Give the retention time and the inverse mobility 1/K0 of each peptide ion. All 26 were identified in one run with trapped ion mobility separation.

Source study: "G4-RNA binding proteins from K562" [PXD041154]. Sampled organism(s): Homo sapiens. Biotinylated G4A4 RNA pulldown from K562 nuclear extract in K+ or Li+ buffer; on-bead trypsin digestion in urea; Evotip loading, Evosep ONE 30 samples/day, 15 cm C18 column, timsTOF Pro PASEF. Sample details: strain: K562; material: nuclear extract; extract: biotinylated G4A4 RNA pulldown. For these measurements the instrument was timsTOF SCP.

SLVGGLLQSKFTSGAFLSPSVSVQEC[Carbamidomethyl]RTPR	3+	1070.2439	35.4	1.164
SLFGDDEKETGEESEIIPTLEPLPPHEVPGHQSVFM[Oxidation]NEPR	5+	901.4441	32.3	1.119
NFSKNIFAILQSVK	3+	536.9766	40.8	0.808
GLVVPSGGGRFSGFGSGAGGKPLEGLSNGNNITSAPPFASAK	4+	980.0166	31.2	1.157
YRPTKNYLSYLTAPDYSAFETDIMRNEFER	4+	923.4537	38.9	1.081
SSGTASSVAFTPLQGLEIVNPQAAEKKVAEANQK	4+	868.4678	34.1	1.048
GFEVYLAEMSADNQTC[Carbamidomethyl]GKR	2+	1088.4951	31.8	1.269
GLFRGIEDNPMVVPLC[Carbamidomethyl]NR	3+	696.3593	32.5	0.818
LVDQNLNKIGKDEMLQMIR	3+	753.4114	29.3	0.974
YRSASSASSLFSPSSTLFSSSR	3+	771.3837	30.5	0.907
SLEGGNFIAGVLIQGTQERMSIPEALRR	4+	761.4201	41.0	1.013
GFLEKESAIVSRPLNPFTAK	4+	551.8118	30.2	0.869
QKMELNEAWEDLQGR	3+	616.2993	29.0	0.810
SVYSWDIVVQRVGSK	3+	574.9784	30.9	0.834
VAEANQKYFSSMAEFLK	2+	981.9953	33.3	1.202
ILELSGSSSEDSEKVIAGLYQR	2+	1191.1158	32.0	1.279
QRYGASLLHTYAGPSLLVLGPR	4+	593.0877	32.1	0.896
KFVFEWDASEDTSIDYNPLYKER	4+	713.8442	34.6	0.927
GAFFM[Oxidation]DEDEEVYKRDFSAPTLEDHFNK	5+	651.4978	30.1	0.905
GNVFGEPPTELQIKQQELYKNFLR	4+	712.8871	33.9	0.946
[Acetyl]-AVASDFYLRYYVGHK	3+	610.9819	33.9	0.843
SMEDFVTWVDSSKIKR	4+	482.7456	32.9	0.780
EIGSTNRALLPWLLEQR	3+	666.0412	37.8	0.840
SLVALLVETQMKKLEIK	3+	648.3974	41.1	0.902
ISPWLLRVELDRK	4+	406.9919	28.7	0.717
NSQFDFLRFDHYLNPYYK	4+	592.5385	37.7	0.862